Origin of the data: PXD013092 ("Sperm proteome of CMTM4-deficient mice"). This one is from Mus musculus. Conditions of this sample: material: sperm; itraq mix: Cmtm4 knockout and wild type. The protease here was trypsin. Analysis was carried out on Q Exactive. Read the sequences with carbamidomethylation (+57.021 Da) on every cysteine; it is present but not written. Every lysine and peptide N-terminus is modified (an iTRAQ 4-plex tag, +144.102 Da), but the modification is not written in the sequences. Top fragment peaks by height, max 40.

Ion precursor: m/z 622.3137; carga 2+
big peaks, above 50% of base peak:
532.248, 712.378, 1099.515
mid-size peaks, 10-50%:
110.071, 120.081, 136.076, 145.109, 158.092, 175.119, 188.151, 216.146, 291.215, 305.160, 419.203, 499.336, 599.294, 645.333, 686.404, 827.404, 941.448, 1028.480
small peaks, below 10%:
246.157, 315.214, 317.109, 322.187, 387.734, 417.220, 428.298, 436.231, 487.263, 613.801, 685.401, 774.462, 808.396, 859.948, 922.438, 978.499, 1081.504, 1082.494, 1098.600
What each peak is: 120.081: immonium F, 136.076: immonium Y, 145.109: whole tag, 158.092: y1-NH3, 175.119: y1, 188.151: a1, 216.146: b1, 305.160: y2-NH3, 317.109: internal SND, 322.187: y2, 417.220: b3, 419.203: y3-NH3, 436.231: y3, 532.248: b4, 599.294: y4, 613.801: precursor-NH3^2+, 645.333: b5, 712.378: y5, 808.396: b6, 827.404: y6, 922.438: b7, 941.448: y7, 1028.480: y8
Best match: ASNDLYNFR (very high)
Matched intensity: 65%
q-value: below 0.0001
From protein: Cystatin-13 (Cst13, Q80ZN5)
Species: Mus musculus